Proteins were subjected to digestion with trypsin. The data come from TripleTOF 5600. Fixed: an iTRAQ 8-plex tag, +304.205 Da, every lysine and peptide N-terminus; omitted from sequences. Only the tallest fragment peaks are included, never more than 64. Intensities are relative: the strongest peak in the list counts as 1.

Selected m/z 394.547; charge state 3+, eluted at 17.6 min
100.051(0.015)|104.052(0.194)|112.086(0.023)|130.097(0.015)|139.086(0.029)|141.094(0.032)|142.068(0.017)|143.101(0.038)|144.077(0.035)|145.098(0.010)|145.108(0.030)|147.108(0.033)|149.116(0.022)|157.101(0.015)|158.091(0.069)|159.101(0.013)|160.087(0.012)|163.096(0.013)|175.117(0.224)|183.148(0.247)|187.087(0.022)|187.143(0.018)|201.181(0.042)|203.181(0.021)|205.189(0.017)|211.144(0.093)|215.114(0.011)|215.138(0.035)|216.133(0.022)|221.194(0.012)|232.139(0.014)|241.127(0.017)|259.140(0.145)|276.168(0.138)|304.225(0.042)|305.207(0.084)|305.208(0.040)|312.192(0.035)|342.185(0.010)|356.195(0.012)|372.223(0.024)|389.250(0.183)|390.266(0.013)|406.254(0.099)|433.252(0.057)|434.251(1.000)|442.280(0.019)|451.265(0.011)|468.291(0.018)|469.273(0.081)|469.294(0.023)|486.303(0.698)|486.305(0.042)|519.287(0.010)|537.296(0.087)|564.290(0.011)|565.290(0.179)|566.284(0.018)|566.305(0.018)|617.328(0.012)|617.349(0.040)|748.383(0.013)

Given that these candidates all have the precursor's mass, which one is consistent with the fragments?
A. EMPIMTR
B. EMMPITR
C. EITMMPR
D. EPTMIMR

B fits best.

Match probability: 99%
Peak annotations:
104.052 M immonium
112.086 R-NH3 immonium
158.091 y1-NH3
175.117 y1
183.148 internal-PI-CO
187.143 internal-IT-CO
211.144 internal-PI
215.138 internal-IT
259.140 y2-NH3
276.168 y2
312.192 internal-PIT
342.185 internal-MPI
372.223 y3-NH3
389.250 y3
406.254 a1
434.251 b1
468.291 y4-H2O
469.273 y4-NH3
486.303 y4
537.296 a2
565.290 b2
617.349 y5
748.383 y6